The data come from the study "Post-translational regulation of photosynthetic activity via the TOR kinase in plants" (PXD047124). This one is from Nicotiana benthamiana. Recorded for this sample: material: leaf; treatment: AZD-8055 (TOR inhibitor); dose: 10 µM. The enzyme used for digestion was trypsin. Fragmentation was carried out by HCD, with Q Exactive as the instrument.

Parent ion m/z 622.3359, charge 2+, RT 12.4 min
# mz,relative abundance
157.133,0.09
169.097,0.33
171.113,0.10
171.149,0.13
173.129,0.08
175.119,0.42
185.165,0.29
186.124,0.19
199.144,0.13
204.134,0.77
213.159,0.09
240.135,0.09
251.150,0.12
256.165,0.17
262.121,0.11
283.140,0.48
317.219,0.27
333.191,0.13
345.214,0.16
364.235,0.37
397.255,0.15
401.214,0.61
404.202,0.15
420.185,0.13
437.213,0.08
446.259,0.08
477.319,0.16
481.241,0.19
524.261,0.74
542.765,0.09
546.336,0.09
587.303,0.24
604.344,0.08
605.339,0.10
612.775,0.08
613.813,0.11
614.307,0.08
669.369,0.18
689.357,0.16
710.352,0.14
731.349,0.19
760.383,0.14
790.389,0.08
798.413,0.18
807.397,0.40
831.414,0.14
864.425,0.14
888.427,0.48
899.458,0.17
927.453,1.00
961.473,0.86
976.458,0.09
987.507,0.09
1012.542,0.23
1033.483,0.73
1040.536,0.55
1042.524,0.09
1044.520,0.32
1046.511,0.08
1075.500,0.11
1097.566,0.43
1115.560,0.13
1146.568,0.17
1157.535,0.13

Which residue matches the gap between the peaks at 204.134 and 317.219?
Gap: 113.085 | Match: leucine or isoleucine (L/I) | Residue mass: 113.084

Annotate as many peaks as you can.
ion	m/z
y2	204.134
y3	317.219
y4	446.259
b6	669.369
b7	798.413
b8	927.453
b9	1040.536
b10	1097.566
y2-H2O	186.124
y9-NH3	1042.524
a2	157.133
a8	899.458
a9	1012.542

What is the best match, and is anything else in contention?
LAVRNDEELGK
Est. probability: 99%
Other contenders: none in contention

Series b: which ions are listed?
b6, b7, b8, b9 and b10.

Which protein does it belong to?
Histone H2A (LOC104247388, A0A1U7YID1, Nicotiana sylvestris), residues 94 to 104; the same sequence is also encoded elsewhere (other genes: 8).